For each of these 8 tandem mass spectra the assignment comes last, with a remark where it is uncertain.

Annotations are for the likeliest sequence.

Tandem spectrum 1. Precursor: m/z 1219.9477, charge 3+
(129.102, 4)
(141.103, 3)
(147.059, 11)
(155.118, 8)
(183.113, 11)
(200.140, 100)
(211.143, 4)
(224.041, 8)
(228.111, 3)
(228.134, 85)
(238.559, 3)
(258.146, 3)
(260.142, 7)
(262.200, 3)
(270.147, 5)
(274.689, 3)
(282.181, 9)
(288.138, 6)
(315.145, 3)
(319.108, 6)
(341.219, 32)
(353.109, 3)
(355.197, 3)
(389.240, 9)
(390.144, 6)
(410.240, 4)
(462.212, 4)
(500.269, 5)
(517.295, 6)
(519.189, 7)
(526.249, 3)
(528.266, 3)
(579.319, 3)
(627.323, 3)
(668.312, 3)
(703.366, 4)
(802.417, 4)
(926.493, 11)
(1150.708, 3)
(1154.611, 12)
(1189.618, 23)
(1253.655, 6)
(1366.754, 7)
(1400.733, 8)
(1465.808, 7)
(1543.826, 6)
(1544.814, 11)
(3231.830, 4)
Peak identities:
- 389.240: y3
- 517.295: y4
- 703.366: y5
- 1189.618: y9
- 1543.826: y12
- 228.134: b2
- 341.219: b3
- 129.102: y1-H2O
- 258.146: y2-H2O
- 500.269: y4-NH3
- 200.140: a2
- 211.143: int PL
- 260.142: int IC[+71.0371]-CO
- 282.181: int PLA
- 288.138: int IC[+71.0371]
- 315.145: int WQ
- 319.108: int C[+71.0371]SG
- 355.197: int PEK
- 390.144: int C[+71.0371]SGA
- 462.212: int FWQ
Peptide call: NIIC[+71.0371]SGAEPLAVTDNLNFGNPEKPEIFWQIEK
Assignment confidence: low, 60%
Also possible: none

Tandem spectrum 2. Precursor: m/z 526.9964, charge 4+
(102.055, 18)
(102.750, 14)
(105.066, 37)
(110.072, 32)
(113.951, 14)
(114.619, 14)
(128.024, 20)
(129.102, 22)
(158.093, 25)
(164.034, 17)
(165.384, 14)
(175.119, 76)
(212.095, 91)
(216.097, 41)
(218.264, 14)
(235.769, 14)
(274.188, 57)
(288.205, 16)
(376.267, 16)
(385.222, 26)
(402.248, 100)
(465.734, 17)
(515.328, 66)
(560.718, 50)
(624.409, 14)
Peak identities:
- 175.119: y1
- 274.188: y2
- 402.248: y3
- 515.328: y4
- 216.097: b2
- 560.718: b9++
- 158.093: y1-NH3
- 385.222: y3-NH3
- 102.055: Imm-E
- 110.072: Imm-H
Peptide call: SQEEHNHEELNDQLQVR
Assignment confidence: fairly high, 90%
Also possible: none
Elemental formula: C85H133N29O34
Theoretical neutral mass: 2103.9570 Da
Share of listed intensity explained: 60%

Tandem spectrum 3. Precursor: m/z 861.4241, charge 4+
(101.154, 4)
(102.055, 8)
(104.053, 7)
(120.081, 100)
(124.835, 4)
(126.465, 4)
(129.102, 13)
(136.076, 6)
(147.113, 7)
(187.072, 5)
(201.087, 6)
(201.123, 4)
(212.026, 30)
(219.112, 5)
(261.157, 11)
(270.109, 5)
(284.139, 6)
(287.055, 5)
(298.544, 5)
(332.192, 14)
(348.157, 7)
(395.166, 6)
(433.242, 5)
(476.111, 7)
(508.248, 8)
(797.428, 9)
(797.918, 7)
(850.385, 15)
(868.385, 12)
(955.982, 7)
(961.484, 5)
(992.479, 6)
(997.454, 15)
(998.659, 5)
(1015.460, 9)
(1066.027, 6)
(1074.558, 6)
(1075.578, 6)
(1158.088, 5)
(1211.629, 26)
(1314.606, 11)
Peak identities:
- 147.113: y1
- 261.157: y2
- 332.192: y3
- 433.242: y4
- 961.484: y10
- 1074.558: y11
- 1211.629: y12
- 797.428: y15++
- 955.982: y18++
- 1158.088: y22++
- 187.072: b2
- 395.166: b4
- 508.248: b5
- 868.385: b9
- 1015.460: b10
- 1314.606: b13
- 129.102: y1-H2O
- 850.385: b9-H2O
- 997.454: b10-H2O
- 102.055: a1
- 201.087: int AE
- 219.112: int FA
- 284.139: int PW
- 348.157: int EFA
- 104.053: Imm-M
- 120.081: Imm-F
Peptide call: EGHAIMAGTFLGEFAESTPWVHLDIAGTATANK
Assignment confidence: high, 99%
Also possible: none
Elemental formula: C154H232N40O48S
Theoretical neutral mass: 3441.6663 Da
Share of listed intensity explained: 76%

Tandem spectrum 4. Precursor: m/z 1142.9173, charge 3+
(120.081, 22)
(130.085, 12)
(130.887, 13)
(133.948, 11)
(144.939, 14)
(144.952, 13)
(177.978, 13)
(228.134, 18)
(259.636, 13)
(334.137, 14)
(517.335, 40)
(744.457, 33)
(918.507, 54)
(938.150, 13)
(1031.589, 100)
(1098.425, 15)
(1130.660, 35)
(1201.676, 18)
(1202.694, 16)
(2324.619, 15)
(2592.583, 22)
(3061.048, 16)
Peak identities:
- 517.335: y5
- 744.457: y8
- 918.507: y9
- 1031.589: y10
- 1130.660: y11
- 1201.676: y12
- 228.134: b3
- 130.085: y1-NH3
- 334.137: int FGE
- 120.081: Imm-F
Peptide call: AGVLETTFKEETETDLFGEQAVLC[+71.0371]GGLSALVK
Assignment confidence: low, 60%
Also possible: none

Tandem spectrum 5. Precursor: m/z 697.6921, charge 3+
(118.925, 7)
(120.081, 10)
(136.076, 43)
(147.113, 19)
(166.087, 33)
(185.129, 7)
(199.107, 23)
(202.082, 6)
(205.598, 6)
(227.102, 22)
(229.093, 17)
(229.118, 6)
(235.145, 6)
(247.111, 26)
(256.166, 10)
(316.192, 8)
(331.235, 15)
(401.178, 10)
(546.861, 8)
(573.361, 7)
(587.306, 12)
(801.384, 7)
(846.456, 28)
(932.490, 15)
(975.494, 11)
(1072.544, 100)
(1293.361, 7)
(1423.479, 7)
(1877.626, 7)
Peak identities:
- 147.113: y1
- 331.235: y3
- 573.361: y5
- 846.456: y8
- 975.494: y9
- 1072.544: y10
- 587.306: y11++
- 229.093: b3
- 401.178: b5
- 801.384: b9-H2O
- 185.129: int AI
- 199.107: int TP
- 227.102: int PE
- 229.118: int DI
- 256.166: int AIA
- 136.076: Imm-Y
Peptide call: GGNTAIAAYVTPESADIEALK
Assignment confidence: fairly high, 90%
Also possible: none
Elemental formula: C91H147N23O33
Theoretical neutral mass: 2090.0532 Da
Share of listed intensity explained: 70%

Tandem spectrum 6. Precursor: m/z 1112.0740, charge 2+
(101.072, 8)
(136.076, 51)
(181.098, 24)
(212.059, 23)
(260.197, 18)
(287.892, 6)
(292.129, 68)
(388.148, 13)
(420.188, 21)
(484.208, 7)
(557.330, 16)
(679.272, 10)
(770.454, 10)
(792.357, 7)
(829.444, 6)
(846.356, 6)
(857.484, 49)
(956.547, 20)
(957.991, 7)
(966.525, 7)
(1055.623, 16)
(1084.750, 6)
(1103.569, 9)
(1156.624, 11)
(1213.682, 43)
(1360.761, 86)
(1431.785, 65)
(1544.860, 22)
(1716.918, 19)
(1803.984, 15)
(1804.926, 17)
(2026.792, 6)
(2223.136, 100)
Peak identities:
- 260.197: y2
- 557.330: y5
- 770.454: y7
- 857.484: y8
- 956.547: y9
- 1055.623: y10
- 1213.682: y12
- 1360.761: y13
- 1431.785: y14
- 1544.860: y15
- 1716.918: y17
- 1803.984: y18
- 966.525: y19++
- 292.129: b2
- 420.188: b3
- 679.272: b6
- 792.357: b7
- 957.991: y19-NH3++
- 846.356: b8-NH3
- 1103.569: prec-NH3++
- 2223.136: prec
- 388.148: int QSGD
- 101.072: Imm-Q
- 136.076: Imm-Y
Peptide call: YQQSGDLAFGTVVSGRPAEIK
Assignment confidence: high, 99%
Also possible: none
Elemental formula: C98H155N27O32
Theoretical neutral mass: 2222.1331 Da
Share of listed intensity explained: 87%

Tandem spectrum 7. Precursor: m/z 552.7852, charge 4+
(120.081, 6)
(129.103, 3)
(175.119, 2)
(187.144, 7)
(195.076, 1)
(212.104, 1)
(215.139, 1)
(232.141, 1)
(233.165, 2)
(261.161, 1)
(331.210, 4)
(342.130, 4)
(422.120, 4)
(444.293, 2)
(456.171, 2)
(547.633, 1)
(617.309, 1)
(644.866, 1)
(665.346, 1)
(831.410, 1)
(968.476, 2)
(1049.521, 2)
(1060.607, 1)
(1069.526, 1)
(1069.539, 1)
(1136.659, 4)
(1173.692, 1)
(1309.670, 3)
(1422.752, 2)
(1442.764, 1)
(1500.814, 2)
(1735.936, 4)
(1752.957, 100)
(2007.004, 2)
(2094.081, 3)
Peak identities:
- 175.119: y1
- 232.141: y2
- 331.210: y3
- 444.293: y4
- 1136.659: y9
- 1752.957: y14
- 2094.081: y17
- 212.104: b2
- 456.171: b4
- 1735.936: y14-NH3
- 195.076: b2-NH3
- 233.165: int LF-CO
- 261.161: int LF
- 342.130: int PED
- 617.309: int PRFTD
- 120.081: Imm-F
Peptide call: NPEDPRFTDRFELFIVGR
Assignment confidence: fairly high, 90%
Also possible: none
Elemental formula: C100H150N28O29
Theoretical neutral mass: 2207.1124 Da
Share of listed intensity explained: 78%

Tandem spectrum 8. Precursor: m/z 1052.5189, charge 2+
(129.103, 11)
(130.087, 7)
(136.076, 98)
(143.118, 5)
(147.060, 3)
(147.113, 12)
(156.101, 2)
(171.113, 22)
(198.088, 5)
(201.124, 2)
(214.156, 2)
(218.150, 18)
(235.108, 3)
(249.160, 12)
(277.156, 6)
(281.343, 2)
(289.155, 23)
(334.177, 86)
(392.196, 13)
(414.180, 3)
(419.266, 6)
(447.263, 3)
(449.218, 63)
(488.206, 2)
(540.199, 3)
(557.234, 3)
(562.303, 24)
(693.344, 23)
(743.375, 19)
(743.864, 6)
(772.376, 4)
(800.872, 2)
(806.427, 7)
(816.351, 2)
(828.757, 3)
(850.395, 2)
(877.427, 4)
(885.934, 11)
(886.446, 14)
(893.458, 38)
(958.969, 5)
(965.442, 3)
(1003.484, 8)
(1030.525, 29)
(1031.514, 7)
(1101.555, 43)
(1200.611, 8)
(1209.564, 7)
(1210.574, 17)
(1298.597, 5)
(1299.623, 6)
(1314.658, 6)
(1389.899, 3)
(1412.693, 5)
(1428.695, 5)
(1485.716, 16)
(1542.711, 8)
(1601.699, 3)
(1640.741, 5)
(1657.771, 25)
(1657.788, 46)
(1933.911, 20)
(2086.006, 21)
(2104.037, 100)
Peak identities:
- 147.113: y1
- 218.150: y2
- 392.196: y3
- 449.218: y4
- 562.303: y5
- 693.344: y6
- 806.427: y7
- 893.458: y8
- 1030.525: y9
- 1101.555: y10
- 1200.611: y11
- 1314.658: y12
- 1428.695: y13
- 1485.716: y14
- 743.375: y14++
- 800.872: y15++
- 1657.771: y16
- 885.934: y17++
- 1933.911: y18
- 171.113: b2
- 334.177: b3
- 447.263: b4
- 1003.484: b10
- 1298.597: b13
- 1542.711: b15
- 129.103: y1-H2O
- 130.087: y1-NH3
- 201.124: y2-NH3
- 1640.741: y16-NH3
- 877.427: y17-NH3++
- 958.969: y18-NH3++
- 772.376: b8-H2O
- 143.118: a2
- 419.266: a4
- 2104.037: prec
- 235.108: int AY
- 249.160: int YI-CO
- 277.156: int YI
- 136.076: Imm-Y
Peptide call: VAYIGDGNNVAHSLMIGC[+71.0371]AK
Assignment confidence: fairly high, 90%
Also possible: none

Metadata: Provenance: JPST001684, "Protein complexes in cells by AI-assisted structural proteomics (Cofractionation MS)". Species sampled: Bacillus subtilis subsp. subtilis str. 168. Enzymatic digestion was performed using trypsin. These spectra were measured on Q Exactive.